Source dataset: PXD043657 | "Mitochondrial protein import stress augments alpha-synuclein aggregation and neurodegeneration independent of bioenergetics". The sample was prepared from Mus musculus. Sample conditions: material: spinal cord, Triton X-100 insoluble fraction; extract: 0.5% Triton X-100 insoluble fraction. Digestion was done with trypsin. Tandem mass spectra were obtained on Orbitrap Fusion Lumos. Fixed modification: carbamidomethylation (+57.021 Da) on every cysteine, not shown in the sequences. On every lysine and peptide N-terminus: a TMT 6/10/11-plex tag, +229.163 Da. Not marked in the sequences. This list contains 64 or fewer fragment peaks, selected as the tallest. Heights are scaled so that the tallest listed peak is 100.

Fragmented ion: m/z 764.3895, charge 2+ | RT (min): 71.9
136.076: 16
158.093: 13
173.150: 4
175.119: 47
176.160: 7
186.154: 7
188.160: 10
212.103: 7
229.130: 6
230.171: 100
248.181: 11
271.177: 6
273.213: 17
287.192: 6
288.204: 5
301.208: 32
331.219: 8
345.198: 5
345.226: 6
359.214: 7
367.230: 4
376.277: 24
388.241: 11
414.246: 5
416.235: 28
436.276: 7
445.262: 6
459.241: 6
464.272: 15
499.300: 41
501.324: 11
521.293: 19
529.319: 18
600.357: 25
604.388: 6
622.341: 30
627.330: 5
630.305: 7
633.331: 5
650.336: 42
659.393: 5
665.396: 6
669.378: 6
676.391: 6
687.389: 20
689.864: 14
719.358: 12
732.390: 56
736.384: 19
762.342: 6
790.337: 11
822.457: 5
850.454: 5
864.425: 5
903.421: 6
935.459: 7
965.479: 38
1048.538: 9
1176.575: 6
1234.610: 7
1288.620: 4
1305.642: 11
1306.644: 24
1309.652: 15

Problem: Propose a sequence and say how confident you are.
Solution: GELASYDM(ox)QLR
Confidence in the match: 0.99

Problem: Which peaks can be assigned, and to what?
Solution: {"intact tag": 230.171, "precursor-CH4SO^2": 732.390, "y1": 175.119, "y4-CH4SO": 499.300, "b7": 965.479, "b2": 416.235, "b4": 600.357, "b5": 687.389, "b3": 529.319, "Y immonium": 136.076, "y1-NH3": 158.093, "a2": 388.241, "a3": 501.324, "y9-CH4SO": 1048.538, "y8-CH4SO": 935.459, "y2-NH3": 271.177, "b1": 287.192, "b5-H2O": 669.378, "b9-CH4SO": 1176.575, "y2": 288.204, "a6": 822.457, "a5": 659.393, "b6": 850.454, "y7-CH4SO": 864.425}